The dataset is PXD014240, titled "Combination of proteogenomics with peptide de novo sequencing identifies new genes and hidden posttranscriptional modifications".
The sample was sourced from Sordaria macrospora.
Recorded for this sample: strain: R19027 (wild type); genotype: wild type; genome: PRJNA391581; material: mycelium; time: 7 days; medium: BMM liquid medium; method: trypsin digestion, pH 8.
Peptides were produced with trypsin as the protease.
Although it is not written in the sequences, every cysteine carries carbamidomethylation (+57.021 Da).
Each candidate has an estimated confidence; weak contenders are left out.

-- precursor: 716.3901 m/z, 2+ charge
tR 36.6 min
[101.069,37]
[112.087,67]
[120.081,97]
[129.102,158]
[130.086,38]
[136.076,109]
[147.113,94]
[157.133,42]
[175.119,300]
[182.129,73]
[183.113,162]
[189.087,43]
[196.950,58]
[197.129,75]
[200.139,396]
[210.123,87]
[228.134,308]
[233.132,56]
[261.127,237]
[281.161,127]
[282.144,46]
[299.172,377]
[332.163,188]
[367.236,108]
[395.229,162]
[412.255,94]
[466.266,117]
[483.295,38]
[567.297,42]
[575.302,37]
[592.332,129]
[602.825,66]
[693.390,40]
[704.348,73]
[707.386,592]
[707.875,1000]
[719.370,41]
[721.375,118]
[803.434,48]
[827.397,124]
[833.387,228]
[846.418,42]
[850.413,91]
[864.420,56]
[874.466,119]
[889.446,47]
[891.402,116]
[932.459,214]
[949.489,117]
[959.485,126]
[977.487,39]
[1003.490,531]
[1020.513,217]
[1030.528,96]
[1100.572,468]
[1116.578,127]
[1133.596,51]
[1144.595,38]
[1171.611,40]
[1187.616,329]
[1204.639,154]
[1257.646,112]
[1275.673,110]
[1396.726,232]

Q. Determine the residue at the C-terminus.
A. It is arginine (R).

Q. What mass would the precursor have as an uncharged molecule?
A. Neutral mass: 1430.766 Da; formula: (m/z − 1.00728) × 2.

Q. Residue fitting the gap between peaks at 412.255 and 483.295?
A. The spacing comes out at 71.040. That corresponds to alanine (A), residue mass 71.037.

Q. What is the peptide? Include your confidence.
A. QVAIAVEEFNRR
Confidence: 99%

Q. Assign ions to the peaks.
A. a1 101.07 | imm. R-17 112.09 | imm. F 120.08 | y1 175.12 | a2 200.14 | b2-18 210.12 | b2 228.13 | b3-18 281.16 | b3-17 282.14 | b3 299.17 | b4-17 395.23 | b4 412.26 | b5-17 466.27 | b5 483.30 | y9^2 567.30 | y4-17 575.30 | y4 592.33 | y10^2 602.83 | b7-18 693.39 | y5-17 704.35 | parent-18^2 707.39 | parent-17^2 707.88 | y5 721.38 | y6-17 833.39 | y6 850.41 | y7-17 932.46 | y7 949.49 | y8-17 1003.49 | y8 1020.51 | y9-17 1116.58 | y9 1133.60 | y10-17 1187.62 | y10 1204.64 | b11 1257.65